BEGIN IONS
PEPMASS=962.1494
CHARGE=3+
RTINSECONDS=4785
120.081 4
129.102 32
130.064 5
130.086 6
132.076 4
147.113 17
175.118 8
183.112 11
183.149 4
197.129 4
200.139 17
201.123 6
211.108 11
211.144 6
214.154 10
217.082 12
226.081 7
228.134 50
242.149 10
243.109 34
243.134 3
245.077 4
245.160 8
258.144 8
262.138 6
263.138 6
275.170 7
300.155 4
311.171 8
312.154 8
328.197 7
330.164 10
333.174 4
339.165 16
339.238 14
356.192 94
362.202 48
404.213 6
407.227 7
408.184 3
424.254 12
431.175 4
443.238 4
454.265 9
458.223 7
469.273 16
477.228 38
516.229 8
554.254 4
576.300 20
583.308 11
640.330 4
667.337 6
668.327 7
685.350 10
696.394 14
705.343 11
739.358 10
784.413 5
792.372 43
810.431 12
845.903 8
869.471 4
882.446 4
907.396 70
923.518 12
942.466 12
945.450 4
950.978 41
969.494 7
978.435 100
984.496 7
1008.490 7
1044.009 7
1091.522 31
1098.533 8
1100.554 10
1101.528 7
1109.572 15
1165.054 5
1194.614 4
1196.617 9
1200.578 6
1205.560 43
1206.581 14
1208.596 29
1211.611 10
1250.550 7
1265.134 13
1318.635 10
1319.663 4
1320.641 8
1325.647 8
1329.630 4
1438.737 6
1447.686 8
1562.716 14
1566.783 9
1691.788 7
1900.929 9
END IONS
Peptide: INQLSELADPLKDELNLADSEVDSQK - 0.99
Modified residues: none
Molecular formula: C122H202N32O48
Monoisotopic mass: 2883.4349 Da
Cleavages seen: 22 of 25
Measured neutral mass: 2883.426 Da
Annotated peaks:
m/z 129.102: y1-H2O
m/z 130.086: y1-NH3
m/z 147.113: y1
m/z 183.112: LS-H2O internal
m/z 183.149: PL-CO internal
m/z 200.139: a2
m/z 201.123: LS internal
m/z 211.108: b2-NH3
m/z 211.144: PL internal
m/z 214.154: QL-CO internal
m/z 217.082: SE internal
m/z 228.134: b2
m/z 242.149: QL internal
m/z 243.109: NQ internal
m/z 243.134: EL internal
m/z 245.077: DE internal
m/z 258.144: y2-NH3
m/z 275.170: y2
m/z 300.155: LAD internal
m/z 312.154: LSE-H2O internal
m/z 328.197: a3
m/z 330.164: LSE internal
m/z 339.165: b3-NH3
m/z 339.238: PLK internal
m/z 356.192: b3
m/z 362.202: y3
m/z 431.175: DSEV internal
m/z 454.265: DPLK internal
m/z 458.223: QLSE internal
m/z 469.273: b4
m/z 477.228: y4
m/z 576.300: y5
m/z 583.308: PLKDE internal
m/z 667.337: b6-H2O
m/z 668.327: b6-NH3
m/z 685.350: b6
m/z 696.394: PLKDEL internal
m/z 705.343: y6
m/z 792.372: y7
m/z 845.903: y15^2
m/z 869.471: b8
m/z 907.396: y8
m/z 942.466: y17-NH3^2
m/z 950.978: y17^2
m/z 978.435: y9
m/z 984.496: b9
m/z 1008.490: y18^2
m/z 1044.009: y19^2
m/z 1091.522: y10
m/z 1100.554: y20^2
m/z 1205.560: y11
m/z 1208.596: y22^2
m/z 1265.134: y23^2
m/z 1318.635: y12
m/z 1320.641: y24-NH3^2
m/z 1447.686: y13
m/z 1562.716: y14
m/z 1566.783: b14
m/z 1900.929: y17

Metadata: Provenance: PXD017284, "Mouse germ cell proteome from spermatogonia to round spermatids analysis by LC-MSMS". This one is from Mus musculus. Enzyme used for proteolysis: trypsin. Peptides were fragmented with HCD and the spectra were recorded on Q Exactive HF.